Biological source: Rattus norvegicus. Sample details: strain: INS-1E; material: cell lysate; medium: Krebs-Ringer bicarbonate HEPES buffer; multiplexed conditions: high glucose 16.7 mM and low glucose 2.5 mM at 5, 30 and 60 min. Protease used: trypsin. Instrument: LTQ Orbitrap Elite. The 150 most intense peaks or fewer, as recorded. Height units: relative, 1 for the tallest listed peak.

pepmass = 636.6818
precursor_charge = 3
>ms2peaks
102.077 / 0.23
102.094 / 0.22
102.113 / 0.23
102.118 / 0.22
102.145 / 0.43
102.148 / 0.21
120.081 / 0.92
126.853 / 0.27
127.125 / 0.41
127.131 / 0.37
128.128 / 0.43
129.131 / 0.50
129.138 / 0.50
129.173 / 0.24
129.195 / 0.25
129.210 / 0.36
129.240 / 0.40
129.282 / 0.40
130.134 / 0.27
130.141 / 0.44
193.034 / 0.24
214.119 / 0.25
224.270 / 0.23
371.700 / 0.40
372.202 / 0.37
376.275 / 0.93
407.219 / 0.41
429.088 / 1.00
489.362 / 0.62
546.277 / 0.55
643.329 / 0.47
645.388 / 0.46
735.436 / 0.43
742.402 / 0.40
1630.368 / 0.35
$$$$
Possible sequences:
1) (+229.16)-SNDPVAAAFADMLK(+229.16) | highly likely, 90%
Mods: a TMT 6/10/11-plex tag on the N-terminus and a TMT 6/10/11-plex tag on K14
Chemical formula: C79[13C]8H140N18[15N]2O25S
Calculated mass: 1907.0228 Da
Precursor mass error: +0.4 ppm
Share of listed intensity explained: 52%
From protein: Tropomodulin 3 (Tmod3, F7F0R0)
Position in protein: 239-252
Residues whose order the peaks leave open: S1-D3, A6-A10, D11-M12
Fragment assignments:
120.081 → F immonium
127.125 → tag reporter
127.131 → tag reporter
128.128 → tag reporter
129.131 → tag reporter
129.138 → tag reporter
130.134 → tag reporter
130.141 → tag reporter
214.119 → internal AAA
376.275 → y1
489.362 → y2
546.277 → b3
643.329 → b4
735.436 → y4
742.402 → b5